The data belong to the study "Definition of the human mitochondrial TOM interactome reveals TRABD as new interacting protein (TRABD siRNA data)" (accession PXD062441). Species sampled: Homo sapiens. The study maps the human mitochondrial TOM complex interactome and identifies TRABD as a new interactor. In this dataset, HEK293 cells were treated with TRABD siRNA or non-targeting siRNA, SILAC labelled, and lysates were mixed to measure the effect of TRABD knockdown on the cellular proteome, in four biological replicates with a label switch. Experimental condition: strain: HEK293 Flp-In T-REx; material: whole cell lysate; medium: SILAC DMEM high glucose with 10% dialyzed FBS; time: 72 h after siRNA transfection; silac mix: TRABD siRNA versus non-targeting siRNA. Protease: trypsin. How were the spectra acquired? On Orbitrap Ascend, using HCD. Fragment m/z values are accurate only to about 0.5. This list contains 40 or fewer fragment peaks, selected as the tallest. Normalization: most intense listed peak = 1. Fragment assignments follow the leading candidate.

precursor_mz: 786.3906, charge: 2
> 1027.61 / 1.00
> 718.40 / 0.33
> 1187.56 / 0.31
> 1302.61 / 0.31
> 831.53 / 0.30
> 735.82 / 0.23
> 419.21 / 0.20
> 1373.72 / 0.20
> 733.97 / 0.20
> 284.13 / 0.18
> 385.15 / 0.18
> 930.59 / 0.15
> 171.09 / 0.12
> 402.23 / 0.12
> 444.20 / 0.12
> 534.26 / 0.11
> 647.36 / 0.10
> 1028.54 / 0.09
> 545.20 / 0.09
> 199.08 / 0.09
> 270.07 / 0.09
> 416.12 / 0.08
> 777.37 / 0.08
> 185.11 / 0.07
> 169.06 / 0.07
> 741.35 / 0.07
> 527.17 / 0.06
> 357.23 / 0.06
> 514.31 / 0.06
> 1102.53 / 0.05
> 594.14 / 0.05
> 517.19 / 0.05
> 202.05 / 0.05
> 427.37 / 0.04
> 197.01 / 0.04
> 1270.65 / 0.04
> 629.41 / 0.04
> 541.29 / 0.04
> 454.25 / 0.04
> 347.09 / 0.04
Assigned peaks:
- y(9), 1027.61
- y(6), 718.40
- y(10), 1187.56
- y(11), 1302.61
- y(7), 831.53
- y(13)(2+), 735.82
- y(3), 419.21
- y(12), 1373.72
- b(4), 385.15
- y(8), 930.59
- a(2), 171.09
- y(3)-NH3, 402.23
- y(4), 534.26
- y(5), 647.36
- y(9) iso1, 1028.54
- b(5), 545.20
- b(2), 199.08
- b(3), 270.07
- y(7)(2+), 416.12
- precursor-H2O(2+), 777.37
- y(1), 185.11
- b(7), 741.35
- b(5)-H2O, 527.17
- a(4), 357.23
- y(9)(2+), 514.31
- y(5)-H2O, 629.41
Top hit: TPADC(+57.02)PVIAIDSFR(+10.01)
Confidence in the match: 0.99
Alternative assignments: none
Mods: carbamidomethylation on C5 and a heavy SILAC label on R14
Calculated monoisotopic mass: 1570.7689 Da
Explained intensity: 82%